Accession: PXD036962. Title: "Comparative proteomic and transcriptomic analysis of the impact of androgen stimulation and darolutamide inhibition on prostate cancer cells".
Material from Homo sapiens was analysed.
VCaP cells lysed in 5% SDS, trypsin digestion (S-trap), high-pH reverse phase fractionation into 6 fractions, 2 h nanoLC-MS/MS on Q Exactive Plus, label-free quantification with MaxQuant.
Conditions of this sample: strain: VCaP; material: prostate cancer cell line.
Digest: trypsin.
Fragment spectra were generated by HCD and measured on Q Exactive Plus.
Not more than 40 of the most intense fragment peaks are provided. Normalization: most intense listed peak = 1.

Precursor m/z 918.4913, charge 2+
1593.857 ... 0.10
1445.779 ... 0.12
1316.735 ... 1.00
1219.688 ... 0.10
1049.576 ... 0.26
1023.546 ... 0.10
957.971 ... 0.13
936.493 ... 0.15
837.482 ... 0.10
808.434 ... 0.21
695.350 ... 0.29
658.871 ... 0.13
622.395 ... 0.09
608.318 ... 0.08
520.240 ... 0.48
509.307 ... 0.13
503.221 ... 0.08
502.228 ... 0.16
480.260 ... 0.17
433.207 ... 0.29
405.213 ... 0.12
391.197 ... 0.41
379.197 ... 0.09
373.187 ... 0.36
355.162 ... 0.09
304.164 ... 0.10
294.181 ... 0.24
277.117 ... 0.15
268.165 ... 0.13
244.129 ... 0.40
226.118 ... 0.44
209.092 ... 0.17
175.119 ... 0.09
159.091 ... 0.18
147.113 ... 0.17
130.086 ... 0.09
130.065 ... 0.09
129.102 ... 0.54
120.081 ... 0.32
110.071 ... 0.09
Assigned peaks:
imm. F: 120.081
y1-H2O: 129.102
y1-NH3: 130.086
y1: 147.113
imm. W: 159.091
b2-H2O: 226.118
b2: 244.129
int. PGI: 268.165
int. FE: 277.117
y2: 294.181
b3-H2O: 373.187
b3: 391.197
int. KFE: 405.213
y3: 480.260
b4-H2O: 502.228
int. PGILQ: 509.307
b4: 520.240
y4: 608.318
int. PGILQL: 622.395
y11++: 658.871
y5: 695.350
y6: 808.434
y7: 936.493
y8: 1049.576
y10: 1219.688
y11: 1316.735
y12: 1445.779
Ranked matches:
1) DKFEPGILQLSQWFK, probability 99%
PTMs: none | Elemental formula: C88H130N20O23 | Monoisotopic mass: 1834.9618 Da | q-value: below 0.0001 | From protein: Prostaglandin reductase 2 (PTGR2, Q8N8N7) | Protein positions: 294-308 | Taxon: Homo sapiens | Residues the ladder does not order: D1-K2, G6-I7